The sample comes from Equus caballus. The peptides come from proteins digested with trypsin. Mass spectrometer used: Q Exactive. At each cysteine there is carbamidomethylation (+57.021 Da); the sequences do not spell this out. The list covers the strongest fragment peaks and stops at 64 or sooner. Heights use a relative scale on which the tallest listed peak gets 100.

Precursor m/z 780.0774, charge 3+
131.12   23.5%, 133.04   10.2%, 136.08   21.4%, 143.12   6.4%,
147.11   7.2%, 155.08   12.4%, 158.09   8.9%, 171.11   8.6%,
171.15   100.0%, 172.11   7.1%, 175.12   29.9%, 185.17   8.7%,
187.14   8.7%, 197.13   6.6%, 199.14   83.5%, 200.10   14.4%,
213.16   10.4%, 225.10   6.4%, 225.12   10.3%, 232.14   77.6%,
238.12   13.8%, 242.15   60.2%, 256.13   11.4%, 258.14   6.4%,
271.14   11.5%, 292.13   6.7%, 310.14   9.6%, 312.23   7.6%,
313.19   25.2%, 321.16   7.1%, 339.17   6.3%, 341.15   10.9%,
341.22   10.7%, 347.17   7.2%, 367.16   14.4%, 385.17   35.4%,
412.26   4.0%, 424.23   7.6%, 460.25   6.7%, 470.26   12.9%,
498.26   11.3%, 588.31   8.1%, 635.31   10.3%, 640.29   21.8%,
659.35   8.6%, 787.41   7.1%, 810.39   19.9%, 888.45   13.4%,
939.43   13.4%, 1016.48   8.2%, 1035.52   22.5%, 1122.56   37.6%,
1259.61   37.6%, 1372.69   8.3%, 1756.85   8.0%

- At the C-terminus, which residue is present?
  Arginine, R.

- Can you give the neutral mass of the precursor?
  Using (m/z − 1.00728) × 3, the mass is 2337.210 Da.

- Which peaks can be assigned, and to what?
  {"y1+": 175.12, "y2+": 232.14, "y3+": 347.17, "y4+": 460.25, "y5+": 588.31, "y6+": 659.35, "y7+": 787.41, "y8+": 888.45, "y9+": 1035.52, "y10+": 1122.56, "y11+": 1259.61, "y12+": 1372.69, "y16+": 1756.85, "b2+": 199.14, "b3+": 312.23, "y1-NH3+": 158.09, "a2+": 171.15, "internal PG": 155.08, "internal QA-CO": 172.11, "internal VL-CO": 185.17, "internal QA": 200.10, "internal VL": 213.16, "internal HS": 225.10, "internal PGT-H2O": 238.12, "internal LQ": 242.15, "internal PGT": 256.13, "internal QAA": 271.14, "internal LQA": 313.19, "internal VLQ": 341.22, "internal PGTE": 385.17, "internal VLQA": 412.26, "internal PGTEI": 498.26, "internal PGTEIH": 635.31}

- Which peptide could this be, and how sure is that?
    VVLQAAPGTEIHSFTQAQLDGR, 0.99